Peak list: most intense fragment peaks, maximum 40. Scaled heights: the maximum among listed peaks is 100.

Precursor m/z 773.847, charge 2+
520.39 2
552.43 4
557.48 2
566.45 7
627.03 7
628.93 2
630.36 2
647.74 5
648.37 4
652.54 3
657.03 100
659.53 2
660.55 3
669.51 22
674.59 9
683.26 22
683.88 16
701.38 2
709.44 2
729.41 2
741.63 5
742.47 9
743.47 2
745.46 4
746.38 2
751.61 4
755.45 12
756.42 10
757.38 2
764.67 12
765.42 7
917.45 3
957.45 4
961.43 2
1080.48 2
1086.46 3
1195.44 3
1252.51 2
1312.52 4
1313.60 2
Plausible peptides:
- YAPEEGNRYDGIY - confident
Modified residues: none | Molecular formula: C69H95N17O24 | Monoisotopic mass: 1545.6736 Da | Bond coverage: 7 of 12 | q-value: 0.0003 | Stretches of unproven order: Y1-A2, P3-E4, G6-R8, I12-Y13
What each peak is: {"y5": 630.36, "y8 +GNR": 957.45, "y9 +E": 1086.46, "y11 +PE": 1312.52, "y11^2+": 657.03, "b8": 917.45, "b9 +Y": 1080.48, "b10 +D": 1195.44, "b11 +G": 1252.51, "b12^2+ or y12-18^2+": 683.26, "precursor-18^2+": 764.67, "y11 iso1": 1313.60}

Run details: The sample: run type: standard; material: synthetic tryptic peptide pool. Peptides were fragmented with CID and the spectra were recorded on Orbitrap Fusion ETD. MS2 resolution: low (0.5 m/z tolerance). Origin: chemical peptide synthesis.